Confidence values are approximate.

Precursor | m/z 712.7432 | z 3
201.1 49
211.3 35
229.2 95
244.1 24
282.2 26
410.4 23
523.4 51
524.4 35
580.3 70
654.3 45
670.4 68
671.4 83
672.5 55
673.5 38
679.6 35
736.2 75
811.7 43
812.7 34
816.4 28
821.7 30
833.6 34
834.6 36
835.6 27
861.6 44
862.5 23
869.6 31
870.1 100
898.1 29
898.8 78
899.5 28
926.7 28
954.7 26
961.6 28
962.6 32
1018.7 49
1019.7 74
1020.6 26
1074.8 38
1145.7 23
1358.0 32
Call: VELGPGILGNIFDGIQRPLK
How sure: good
Molecular formula: C98H162N26O27 | Calculated mass: 2135.2103 Da | Mass error: -1.2 ppm | Share of listed intensity explained: 32% | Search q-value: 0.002 | Source protein: V-type proton ATPase catalytic subunit A (VHA-A, O23654) | Residues: 91-110 | Observed mass: 2135.208 Da | Cleavage: one end was not made by the enzyme
Peak assignments: 811.7 y7, 926.7 y8, 1358.0 y12, 679.6 y12^2, 736.2 y13^2, 869.6 y16^2, 580.3 y16^3, 898.1 y17^2, 954.7 y18^2, 229.2 b2, 211.3 b2-H2O, 201.1 a2

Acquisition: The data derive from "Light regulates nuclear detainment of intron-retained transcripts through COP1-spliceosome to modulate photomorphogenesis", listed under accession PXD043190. Source organism: Arabidopsis thaliana. Recorded for this sample: genotype: DCS4 overexpression (Flag tag); treatment: immunoprecipitation bait DCS4 (Flag tag). The protease here was trypsin. MS instrument: Orbitrap Fusion | fragmentation: HCD. Fragment masses are of low resolution, good to about 0.5 m/z.